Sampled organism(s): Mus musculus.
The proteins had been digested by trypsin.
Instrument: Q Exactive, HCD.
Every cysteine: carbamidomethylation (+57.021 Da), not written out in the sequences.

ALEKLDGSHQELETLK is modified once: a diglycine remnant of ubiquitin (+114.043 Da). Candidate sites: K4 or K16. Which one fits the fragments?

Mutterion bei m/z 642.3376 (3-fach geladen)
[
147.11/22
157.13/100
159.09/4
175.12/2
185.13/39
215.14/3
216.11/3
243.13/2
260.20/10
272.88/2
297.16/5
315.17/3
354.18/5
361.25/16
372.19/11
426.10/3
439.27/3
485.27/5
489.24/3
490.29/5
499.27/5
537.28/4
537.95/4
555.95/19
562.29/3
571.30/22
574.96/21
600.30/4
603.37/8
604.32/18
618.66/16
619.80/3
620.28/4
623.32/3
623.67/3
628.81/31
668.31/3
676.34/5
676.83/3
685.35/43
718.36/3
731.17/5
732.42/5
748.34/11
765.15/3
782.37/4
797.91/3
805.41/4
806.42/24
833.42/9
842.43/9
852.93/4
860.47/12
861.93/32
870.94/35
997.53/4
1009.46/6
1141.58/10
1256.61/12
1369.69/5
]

The modification is located at K4, i.e. ALEK[+114.0429]LDGSHQELETLK. K4 accounts for y1 at 147.11, y11++ at 628.81 and y12++ at 685.35, which K16 cannot do.

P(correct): 99%
Ions assigned:
157.13 → a2
685.35 → y12++
185.13 → b2
870.94 → y14++
861.93 → y14-H2O++
628.81 → y11++
806.42 → y13++
147.11 → y1
571.30 → y10++
618.66 → y15+++
361.25 → y3
860.47 → y7
1256.61 → y11
372.19 → internal-EK[+114.0429]
260.20 → y2
1141.58 → y10
603.37 → y5
354.18 → internal-EK[+114.0429]-H2O
485.27 → internal-LEK[+114.0429]
490.29 → y4
1369.69 → y12
499.27 → y8++
676.34 → y12-H2O++
732.42 → y6
537.95 → y13+++
997.53 → y8
600.30 → internal-EK[+114.0429]LD
619.80 → y11-H2O++
718.36 → b12++
562.29 → y10-H2O++
215.14 → internal-TL
797.91 → y13-NH3++
243.13 → internal-LE